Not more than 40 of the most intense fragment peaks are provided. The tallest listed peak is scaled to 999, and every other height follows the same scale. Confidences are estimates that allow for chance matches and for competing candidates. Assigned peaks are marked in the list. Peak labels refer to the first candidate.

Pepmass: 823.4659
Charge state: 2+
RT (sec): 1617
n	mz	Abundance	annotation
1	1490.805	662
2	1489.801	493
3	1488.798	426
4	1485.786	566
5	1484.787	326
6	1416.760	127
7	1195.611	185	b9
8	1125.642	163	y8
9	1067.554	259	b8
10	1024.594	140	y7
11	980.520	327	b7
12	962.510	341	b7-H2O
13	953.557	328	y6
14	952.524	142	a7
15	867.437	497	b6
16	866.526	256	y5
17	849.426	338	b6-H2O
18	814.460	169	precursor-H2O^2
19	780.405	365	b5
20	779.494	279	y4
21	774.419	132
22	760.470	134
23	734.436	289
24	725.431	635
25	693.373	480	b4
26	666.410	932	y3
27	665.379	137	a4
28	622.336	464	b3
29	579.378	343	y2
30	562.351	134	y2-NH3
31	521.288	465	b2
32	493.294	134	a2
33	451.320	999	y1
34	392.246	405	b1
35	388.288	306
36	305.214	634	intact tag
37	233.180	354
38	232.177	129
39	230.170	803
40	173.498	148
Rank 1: (tmtpro)-SETASSLSQK(tmtpro) (99%)
Modified residues: a TMTpro tag on the N-terminus and a TMTpro tag on K10
Backbone bonds with an ion: 9 of 9
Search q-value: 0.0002
Observed mass: 1644.917 Da

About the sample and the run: Source organism: Rattus norvegicus. Recorded for this sample: material: whole brain. Digestion was done with trypsin. The instrument in this experiment was Orbitrap Fusion; ions were fragmented by HCD.